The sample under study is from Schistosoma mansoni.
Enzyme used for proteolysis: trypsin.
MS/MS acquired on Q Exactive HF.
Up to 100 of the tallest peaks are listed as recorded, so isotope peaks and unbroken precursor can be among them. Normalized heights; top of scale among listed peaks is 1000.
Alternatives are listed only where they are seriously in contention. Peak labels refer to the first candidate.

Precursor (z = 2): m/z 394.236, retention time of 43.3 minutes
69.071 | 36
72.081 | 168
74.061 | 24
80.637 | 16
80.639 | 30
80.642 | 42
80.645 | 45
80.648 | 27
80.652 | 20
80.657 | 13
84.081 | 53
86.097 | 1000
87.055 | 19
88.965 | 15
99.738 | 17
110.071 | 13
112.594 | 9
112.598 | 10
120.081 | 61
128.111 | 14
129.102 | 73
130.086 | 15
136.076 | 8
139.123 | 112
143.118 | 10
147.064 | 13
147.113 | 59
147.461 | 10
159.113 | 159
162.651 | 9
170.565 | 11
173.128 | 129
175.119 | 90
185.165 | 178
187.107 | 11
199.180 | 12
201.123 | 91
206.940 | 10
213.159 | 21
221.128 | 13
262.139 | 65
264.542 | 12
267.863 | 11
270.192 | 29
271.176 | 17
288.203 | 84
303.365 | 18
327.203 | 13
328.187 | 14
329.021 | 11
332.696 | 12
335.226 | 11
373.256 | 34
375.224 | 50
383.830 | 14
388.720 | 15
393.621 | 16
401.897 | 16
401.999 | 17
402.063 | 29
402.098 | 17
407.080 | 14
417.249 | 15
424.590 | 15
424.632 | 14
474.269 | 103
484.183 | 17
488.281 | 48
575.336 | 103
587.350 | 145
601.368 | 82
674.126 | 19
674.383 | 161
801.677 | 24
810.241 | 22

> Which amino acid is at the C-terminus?
The residue is arginine (R).

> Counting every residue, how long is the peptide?
Residues: 7.

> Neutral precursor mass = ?
A neutral mass of 786.457 Da follows from (m/z − 1.00728) × 2.

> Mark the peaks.
86.097,imm L/I
674.383,y6
587.350,y5
173.128,a2
474.269,y4
201.123,b2
175.119,y1
288.203,y2
270.192,y2-H2O
271.176,y2-NH3
417.249,y3

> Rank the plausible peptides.
1) ISLGELR [99%]

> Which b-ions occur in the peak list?
b2.